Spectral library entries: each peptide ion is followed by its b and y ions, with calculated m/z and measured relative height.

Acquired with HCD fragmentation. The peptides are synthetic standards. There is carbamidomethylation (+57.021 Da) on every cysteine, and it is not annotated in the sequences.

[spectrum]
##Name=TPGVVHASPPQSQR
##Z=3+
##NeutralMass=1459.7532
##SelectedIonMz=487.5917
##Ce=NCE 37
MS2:
(615.3209,100) (y5); (712.3737,84) (y6); (356.6905,71) (y6^2);
(799.4057,48) (y7); (870.4428,44) (y8); (308.1641,28) (y5^2);
(518.2681,19) (y4); (1007.5017,18) (y9); (390.2096,17) (y3);
(504.2545,15) (y9^2); (296.1661,14) (b6^2); (175.1190,10) (y1);
(199.1077,9) (b2); (631.8336,8) (y12^2); (454.2660,6) (b5);
(680.3600,5) (y13^2); (591.3250,5) (b6); (331.6847,4) (b7^2);
(553.7887,3) (y10^2); (355.1976,3) (b4); (256.1292,3) (b3);
(749.3940,3) (b8); (303.1775,3) (y2); (375.2007,3) (b8^2);
(1106.5702,2) (y10); (662.3621,1) (b7); (603.3229,1) (y11^2);
(400.2065,1) (y7^2); (423.7271,1) (b9^2)

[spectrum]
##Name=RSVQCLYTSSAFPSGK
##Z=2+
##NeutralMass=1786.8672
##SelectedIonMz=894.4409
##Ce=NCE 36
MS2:
(388.2191,100) (y4); (204.1343,37) (y2); (291.1663,28) (y3);
(1253.5942,26) (b11); (535.2875,23) (y5); (744.3821,18) (b6);
(1400.6627,11) (b12); (504.7502,8) (b8^2); (907.4454,7) (b7);
(1182.5571,6) (b10); (147.1128,6) (y1); (548.2662,5) (b9^2)

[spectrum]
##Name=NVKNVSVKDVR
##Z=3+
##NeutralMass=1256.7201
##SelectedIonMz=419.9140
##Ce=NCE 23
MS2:
(522.8116,100) (y9^2); (492.7773,84) (b9^2); (274.1874,75) (y2);
(572.3458,17) (y10^2); (517.3093,16) (y4); (458.7642,11) (y8^2);
(214.1186,11) (b2); (389.2143,10) (y3); (616.3777,7) (y5);
(259.1583,6) (y4^2); (555.3250,5) (b5); (642.3569,5) (b6);
(308.6925,5) (y5^2); (703.4097,4) (y6); (352.2085,3) (y6^2);
(741.4254,3) (b7); (321.6821,3) (b6^2); (175.1190,2) (y1);
(916.5211,2) (y8); (456.2565,2) (b4); (401.7427,2) (y7^2);
(802.4781,2) (y7); (342.2136,1) (b3); (542.3115,1) (b10^2);
(435.2638,1) (b8^2)

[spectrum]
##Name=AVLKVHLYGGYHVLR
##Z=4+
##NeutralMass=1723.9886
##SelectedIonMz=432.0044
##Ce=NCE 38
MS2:
(964.4999,100) (y8); (387.2714,95) (y3); (801.4366,82) (y7);
(175.1190,78) (y1); (262.6688,58) (y4^2); (524.3303,56) (y4);
(1077.5840,52) (y9); (288.2030,50) (y2); (405.5525,32) (y10^3);
(401.2219,32) (y7^2); (401.2291,32) (b11^3); (482.7536,29) (y8^2);
(171.1128,27) (b2); (607.8251,23) (y10^2); (744.4152,17) (y6);
(372.7112,10) (y6^2); (648.4191,10) (b6); (539.2957,8) (y9^2);
(687.3937,8) (y5); (438.5753,8) (y11^3); (344.2005,7) (y5^2);
(481.2736,7) (y12^3); (511.3603,5) (b5); (657.3593,4) (y11^2);
(1214.6429,4) (y10); (518.9683,3) (y13^3); (721.4068,3) (y12^2);
(324.7132,2) (b6^2); (284.1969,2) (b3)

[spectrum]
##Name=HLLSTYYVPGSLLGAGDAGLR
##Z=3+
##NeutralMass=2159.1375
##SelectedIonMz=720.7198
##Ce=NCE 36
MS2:
(716.3686,100) (y8); (416.2616,51) (y4); (1183.6429,41) (y13);
(829.4526,41) (y9); (977.5091,34) (b8); (878.4407,33) (b7);
(715.3774,27) (b6); (588.3100,20) (y6); (659.3471,19) (y7);
(251.1503,17) (b2); (175.1190,16) (y1); (1086.5902,12) (y12);
(552.3140,8) (b5); (942.5367,7) (y10); (1029.5687,5) (y11);
(592.3251,4) (y13^2); (531.2885,3) (y5); (364.2343,3) (b3);
(1218.6154,2) (b11); (345.2245,2) (y3); (439.7240,2) (b7^2);
(451.2664,2) (b4)

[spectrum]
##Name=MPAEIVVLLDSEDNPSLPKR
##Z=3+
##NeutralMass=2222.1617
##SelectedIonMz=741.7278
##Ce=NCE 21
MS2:
(742.3912,100) (y13^2); (1046.5679,7) (y19^2); (998.0415,4) (y18^2);
(841.4596,4) (y15^2); (898.0016,4) (y16^2); (791.9254,3) (y14^2);
(400.2667,2) (y3); (962.5229,2) (y17^2); (406.2429,2) (y7^2);
(641.3327,2) (b6); (542.2643,1) (b5); (685.8492,1) (y12^2);
(429.1802,1) (b4); (697.4355,1) (y6); (229.1005,1) (b2);
(629.3071,1) (y11^2); (349.2214,1) (y6^2); (740.4011,1) (b7);
(571.7936,1) (y10^2); (853.4852,1) (b8); (300.1376,1) (b3);
(1081.5962,1) (b10); (1412.6978,1) (b13); (175.1190,1) (y1);
(1526.7407,1) (b14); (463.7563,1) (y8^2); (966.5693,1) (b9)